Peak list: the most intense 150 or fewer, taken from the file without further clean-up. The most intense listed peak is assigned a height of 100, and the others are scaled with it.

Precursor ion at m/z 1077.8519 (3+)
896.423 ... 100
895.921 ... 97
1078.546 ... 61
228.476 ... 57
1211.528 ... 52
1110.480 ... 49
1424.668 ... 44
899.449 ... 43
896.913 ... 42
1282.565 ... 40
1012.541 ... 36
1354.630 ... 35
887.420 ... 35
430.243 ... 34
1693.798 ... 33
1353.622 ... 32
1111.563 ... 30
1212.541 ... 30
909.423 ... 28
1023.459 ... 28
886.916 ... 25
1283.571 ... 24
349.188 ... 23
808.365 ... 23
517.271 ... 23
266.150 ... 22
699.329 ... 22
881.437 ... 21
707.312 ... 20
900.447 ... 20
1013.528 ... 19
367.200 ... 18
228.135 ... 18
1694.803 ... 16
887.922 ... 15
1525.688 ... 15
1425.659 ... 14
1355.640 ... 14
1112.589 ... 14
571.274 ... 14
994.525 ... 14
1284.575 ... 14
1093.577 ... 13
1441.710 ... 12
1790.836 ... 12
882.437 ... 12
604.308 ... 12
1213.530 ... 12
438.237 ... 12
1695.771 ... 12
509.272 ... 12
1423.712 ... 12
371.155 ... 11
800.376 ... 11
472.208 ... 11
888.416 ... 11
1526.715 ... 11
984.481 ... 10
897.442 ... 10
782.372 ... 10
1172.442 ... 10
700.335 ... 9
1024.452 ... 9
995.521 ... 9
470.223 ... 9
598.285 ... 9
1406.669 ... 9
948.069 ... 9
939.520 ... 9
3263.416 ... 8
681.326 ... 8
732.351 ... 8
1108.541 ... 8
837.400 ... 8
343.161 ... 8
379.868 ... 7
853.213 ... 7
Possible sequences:
  TPSGEVQTVLVQDSPPATAAATSNTTCSSPASR (99%)
Mods: none
Error: -0.7 ppm
Explained intensity: 76%
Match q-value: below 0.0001
Protein match: Transcription factor Sp2 (SP2, Q02086)
Species: Homo sapiens
Precursor neutral mass: 3230.534 Da
Peaks accounted for:
228.135  internal VQ
266.150  internal PPA
343.161  b4
367.200  internal PPAT
371.155  internal PSGE
430.243  y4
438.237  internal PPATA
470.223  internal PSGEV
472.208  b5
509.272  internal PPATAA
517.271  y5
571.274  b6
598.285  internal PSGEVQ
604.308  y6
681.326  b7-H2O
699.329  b7
700.335  b7 iso1
707.312  y7
782.372  b8-H2O
800.376  b8
808.365  y8
881.437  b9-H2O
882.437  b9-H2O iso1
886.916  y19-H2O++
887.420  y19-NH3++
887.922  y19-NH3++ iso1
888.416  y19-NH3++ iso2
895.921  y19++
896.423  y19++ iso1
899.449  b9
900.447  b9 iso1
909.423  y9
994.525  b10-H2O
995.521  b10-H2O iso1
1012.541  b10
1023.459  y10
1093.577  b11-H2O
1110.480  y11
1211.528  y12
1212.541  y12 iso1
1282.565  y13
1283.571  y13 iso1
1284.575  y13 iso2
1353.622  y14
1354.630  y14 iso1
1355.640  y14 iso2
1423.712  b14-H2O
1424.668  y15
1425.659  y15 iso1
1441.710  b14
1525.688  y16
1693.798  y18
1694.803  y18 iso1
1790.836  y19

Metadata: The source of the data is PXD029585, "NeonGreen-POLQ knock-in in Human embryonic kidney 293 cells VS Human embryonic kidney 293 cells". Material from Homo sapiens was analysed. The sample: strain: HEK-293T; material: nuclear extract; extract: mNeonGreen-Trap immunoprecipitation. The protease here was trypsin. Instrument: Orbitrap Exploris 480 (fragmentation by HCD).